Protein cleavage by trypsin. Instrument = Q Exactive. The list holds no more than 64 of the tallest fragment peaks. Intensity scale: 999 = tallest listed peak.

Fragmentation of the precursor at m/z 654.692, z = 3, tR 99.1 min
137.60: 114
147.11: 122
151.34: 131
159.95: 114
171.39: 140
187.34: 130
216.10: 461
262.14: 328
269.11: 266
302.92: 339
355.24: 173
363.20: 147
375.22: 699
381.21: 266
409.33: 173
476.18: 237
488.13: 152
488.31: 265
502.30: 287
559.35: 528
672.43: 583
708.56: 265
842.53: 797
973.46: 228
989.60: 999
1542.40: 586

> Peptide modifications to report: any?
No, nothing to report.

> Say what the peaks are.
- 147.11: y1 +K
- 262.14: y2 +D
- 375.22: y3 +L
- 488.31: y4 +I
- 559.35: y5 +A
- 672.43: y6 +L
- 842.53: y8 +GI
- 989.60: y9 +F
- 216.10: b2 +TN
- 476.18: b4 +ME
- 973.46: b9
- 355.24: int GILA

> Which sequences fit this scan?
TNMEPLSTVFGILAILDK
Reliability: 99%

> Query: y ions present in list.
y1, y2, y3, y4, y5, y6, y8 and y9.

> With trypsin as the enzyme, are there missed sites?
It has none.

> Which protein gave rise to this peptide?
IrrE N-terminal-like domain-containing protein (TPHV1_30112, A0A0B7GXA6, Treponema phagedenis), residues 131 to 148 (shared; other genes: 1).